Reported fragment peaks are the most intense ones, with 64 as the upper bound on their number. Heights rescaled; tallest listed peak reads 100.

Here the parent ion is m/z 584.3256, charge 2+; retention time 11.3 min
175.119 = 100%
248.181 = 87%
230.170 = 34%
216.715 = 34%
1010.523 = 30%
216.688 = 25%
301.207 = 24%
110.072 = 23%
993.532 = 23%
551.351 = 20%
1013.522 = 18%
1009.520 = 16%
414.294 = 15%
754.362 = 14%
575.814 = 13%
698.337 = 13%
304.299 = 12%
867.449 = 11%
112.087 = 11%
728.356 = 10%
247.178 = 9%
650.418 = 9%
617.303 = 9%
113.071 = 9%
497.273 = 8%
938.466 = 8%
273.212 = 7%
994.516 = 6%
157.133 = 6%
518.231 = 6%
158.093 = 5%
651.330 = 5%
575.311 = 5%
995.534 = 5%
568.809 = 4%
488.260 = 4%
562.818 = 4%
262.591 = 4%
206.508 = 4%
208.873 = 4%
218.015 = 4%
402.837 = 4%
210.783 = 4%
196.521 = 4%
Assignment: (+229.16)-ALHVNNDR, 99%
Mass error: +0.6 ppm | Explained intensity: 51% | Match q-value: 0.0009 | Taxon: Rattus norvegicus | Residues whose order the peaks leave open: N5-D7
Peak assignments: 175.119 y1+, 518.231 y4+, 617.303 y5+, 754.362 y6+, 867.449 y7+, 301.207 b1+, 414.294 b2+, 551.351 b3+, 650.418 b4+, 993.532 b7+, 497.273 b7++, 158.093 y1-NH3+, 488.260 b7-H2O++, 273.212 a1+, 575.311 prec-H2O++, 575.814 prec-NH3++, 110.072 H immonium, 112.087 R-NH3 immonium, 230.170 cleaved tag

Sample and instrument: Origin (species): Rattus norvegicus. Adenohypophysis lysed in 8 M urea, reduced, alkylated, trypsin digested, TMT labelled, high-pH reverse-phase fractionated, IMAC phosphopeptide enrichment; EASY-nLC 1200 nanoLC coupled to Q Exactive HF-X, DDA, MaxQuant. Recorded for this sample: material: adenohypophysis; multiplexed conditions: negative control and GnRH (gonadorelin) treated. For digestion, trypsin was used. Fragmentation = HCD.